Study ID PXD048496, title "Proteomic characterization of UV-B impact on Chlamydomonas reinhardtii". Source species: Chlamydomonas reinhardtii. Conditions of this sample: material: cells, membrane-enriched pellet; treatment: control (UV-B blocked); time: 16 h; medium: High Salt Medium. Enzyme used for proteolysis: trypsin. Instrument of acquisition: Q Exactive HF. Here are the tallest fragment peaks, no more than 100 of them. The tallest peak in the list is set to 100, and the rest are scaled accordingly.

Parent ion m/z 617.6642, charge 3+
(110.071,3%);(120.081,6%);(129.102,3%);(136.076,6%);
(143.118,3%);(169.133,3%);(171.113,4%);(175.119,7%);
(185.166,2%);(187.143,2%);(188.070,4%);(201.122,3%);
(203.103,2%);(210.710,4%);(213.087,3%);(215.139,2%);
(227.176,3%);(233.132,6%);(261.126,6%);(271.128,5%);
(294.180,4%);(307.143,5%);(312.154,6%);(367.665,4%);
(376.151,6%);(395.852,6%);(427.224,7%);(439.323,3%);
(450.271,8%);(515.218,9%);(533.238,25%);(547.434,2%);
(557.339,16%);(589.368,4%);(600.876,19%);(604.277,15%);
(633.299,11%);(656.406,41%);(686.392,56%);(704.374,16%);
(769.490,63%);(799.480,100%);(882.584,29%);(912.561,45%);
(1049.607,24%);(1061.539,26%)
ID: M[Oxidation]LDPELSHIIGIQAAAR [probable, 90%]
Modified residues: oxidation on M1
Formula: C80H135N23O25S
Monoisotopic mass: 1849.9720 Da
Precursor error: -0.7 ppm
Share of listed intensity explained: 44%
Bonds covered: 7 of 16
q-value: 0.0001
Protein: Dihydroorotate dehydrogenase (quinone), mitochondrial (CHLRE_03g199423v5, A0A2K3DZJ5)
Organism: Chlamydomonas reinhardtii
Stretches of unproven order: M1-L2, P4-S7, G11-A16
Peak labels: {"y8": 799.480, "y7": 686.392, "y9": 912.561, "y10": 1049.607, "y1": 175.119, "a2": 233.132, "b2": 261.126, "b3": 376.151, "b3-CH4SO": 312.154, "int IG": 171.113, "int II": 227.176, "int IG-CO": 143.118, "int LS": 201.122, "int DP": 213.087, "imm H": 110.071}